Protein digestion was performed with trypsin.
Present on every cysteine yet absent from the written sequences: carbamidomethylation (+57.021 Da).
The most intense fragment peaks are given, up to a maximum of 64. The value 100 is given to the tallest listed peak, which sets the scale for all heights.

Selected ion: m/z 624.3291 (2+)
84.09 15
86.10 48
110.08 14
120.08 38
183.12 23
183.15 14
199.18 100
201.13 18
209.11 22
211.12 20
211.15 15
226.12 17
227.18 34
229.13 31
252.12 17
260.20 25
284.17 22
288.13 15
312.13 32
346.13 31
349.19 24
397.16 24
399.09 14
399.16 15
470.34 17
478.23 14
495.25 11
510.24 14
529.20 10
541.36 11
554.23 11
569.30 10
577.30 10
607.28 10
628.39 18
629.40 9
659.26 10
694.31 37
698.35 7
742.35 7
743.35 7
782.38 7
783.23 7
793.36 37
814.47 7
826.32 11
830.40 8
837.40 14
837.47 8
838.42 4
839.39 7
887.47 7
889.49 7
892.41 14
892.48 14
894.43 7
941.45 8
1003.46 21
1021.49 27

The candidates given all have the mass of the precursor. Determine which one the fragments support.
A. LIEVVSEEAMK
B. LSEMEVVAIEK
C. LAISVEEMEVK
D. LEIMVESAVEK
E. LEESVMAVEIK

A
b and y ion matches: 8 for A, 1 for B, 0 for C, 1 for D and 1 for E.

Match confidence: secure
Fragment ions:
| m/z | ion |
|---|---|
| 199.18 | a2 |
| 227.18 | b2 |
| 349.19 | y3 |
| 478.23 | y4 |
| 607.28 | y5 |
| 694.31 | y6 |
| 793.36 | y7 |
| 892.48 | y8 |
| 1003.46 | y9-H2O |
| 1021.49 | y9 |